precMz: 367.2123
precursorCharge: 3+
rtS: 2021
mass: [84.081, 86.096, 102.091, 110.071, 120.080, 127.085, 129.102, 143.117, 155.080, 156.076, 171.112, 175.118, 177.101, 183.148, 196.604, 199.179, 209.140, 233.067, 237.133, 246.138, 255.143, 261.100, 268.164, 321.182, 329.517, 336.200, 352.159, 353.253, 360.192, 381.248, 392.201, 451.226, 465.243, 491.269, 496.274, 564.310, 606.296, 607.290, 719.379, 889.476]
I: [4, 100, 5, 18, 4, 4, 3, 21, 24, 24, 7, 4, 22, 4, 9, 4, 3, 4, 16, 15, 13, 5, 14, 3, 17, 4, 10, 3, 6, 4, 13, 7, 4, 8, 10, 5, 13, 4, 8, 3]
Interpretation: LPGLIDVHVH [almost certain]
Mods: none; Intensity explained: 84%; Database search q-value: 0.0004; Protein match: Multifunctional protein CAD (CAD, P27708); Protein positions: 1464-1473; Neutral mass: 1098.615 Da; Residues the ladder does not order: none
Ions assigned:
156.076 → y1
255.143 → y2
392.201 → y3
196.604 → y3 2+
491.269 → y4
246.138 → y4 2+
606.296 → y5
719.379 → y6
360.192 → y6 2+
889.476 → y8
329.517 → y9 3+
268.164 → b3
381.248 → b4
237.133 → y2-H2O
183.148 → a2
353.253 → a4
127.085 → internal PG-CO
143.117 → internal GL-CO
155.080 → internal PG
171.112 → internal GL
336.200 → internal VHV
352.159 → internal DVH
451.226 → internal DVHV
465.243 → internal IDVH
496.274 → internal PGLID
86.096 → immonium L/I
110.071 → immonium H

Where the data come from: The biological material was derived from Homo sapiens. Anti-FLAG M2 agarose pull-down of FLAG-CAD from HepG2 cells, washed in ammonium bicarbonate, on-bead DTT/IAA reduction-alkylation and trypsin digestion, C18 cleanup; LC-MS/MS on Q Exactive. The sample: strain: HepG2; material: cell lysate; genotype: stable expression of FLAG-tagged CAD; treatment: pull-down with bait FLAG-CAD; extract: anti-FLAG M2 affinity purification, on-bead tryptic digest. Protease for the digest: trypsin. Acquisition: HCD on Q Exactive.